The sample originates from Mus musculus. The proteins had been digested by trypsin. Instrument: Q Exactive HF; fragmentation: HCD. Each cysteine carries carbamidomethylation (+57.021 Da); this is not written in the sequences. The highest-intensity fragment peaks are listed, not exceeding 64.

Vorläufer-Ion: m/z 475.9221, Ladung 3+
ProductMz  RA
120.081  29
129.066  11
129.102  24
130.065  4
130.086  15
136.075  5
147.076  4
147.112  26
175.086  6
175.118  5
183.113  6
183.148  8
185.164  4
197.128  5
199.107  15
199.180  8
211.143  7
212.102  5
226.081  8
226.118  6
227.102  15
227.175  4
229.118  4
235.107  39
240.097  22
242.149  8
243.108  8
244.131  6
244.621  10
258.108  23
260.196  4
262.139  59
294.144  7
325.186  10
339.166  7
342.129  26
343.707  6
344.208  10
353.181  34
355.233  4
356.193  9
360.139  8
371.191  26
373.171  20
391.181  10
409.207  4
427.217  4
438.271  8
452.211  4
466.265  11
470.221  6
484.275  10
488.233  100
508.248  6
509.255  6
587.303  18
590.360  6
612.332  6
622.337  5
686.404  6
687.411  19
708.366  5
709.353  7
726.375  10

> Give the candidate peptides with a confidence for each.
EQLIQNLVPEDK
Chance of being right: 99%
Alternatives: none

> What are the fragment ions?
| m/z | ion |
|---|---|
| 129.10 | y1-H2O |
| 130.09 | y1-NH3 |
| 147.11 | y1 |
| 197.13 | int. VP |
| 199.11 | int. PE-CO |
| 199.18 | int. LI-CO |
| 227.10 | int. PE |
| 227.18 | int. LI |
| 240.10 | b2-H2O |
| 242.15 | int. QL |
| 243.11 | int. QN |
| 244.13 | y2-H2O |
| 244.62 | y4²⁺ |
| 258.11 | b2 |
| 262.14 | y2 |
| 342.13 | int. PED |
| 353.18 | b3-H2O |
| 355.23 | int. QLI |
| 356.19 | int. IQN |
| 371.19 | b3 |
| 373.17 | y3-H2O |
| 391.18 | y3 |
| 466.27 | b4-H2O |
| 470.22 | y4-H2O |
| 484.28 | b4 |
| 488.23 | y4 |
| 587.30 | y5 |
| 612.33 | b5 |
| 708.37 | b6-H2O |
| 709.35 | b6-NH3 |
| 726.38 | b6 |

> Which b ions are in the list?
b2, b3, b4, b5 and b6.

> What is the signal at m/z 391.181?
The annotation at m/z 391.181 is y3, which stands for the last 3 residues (EDK), charge 1+.

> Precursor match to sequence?
Expected m/z 475.9243; deviation -4.6 ppm.

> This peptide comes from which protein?
L-lactate dehydrogenase C chain (Ldhc, P00342), residues 6 to 17.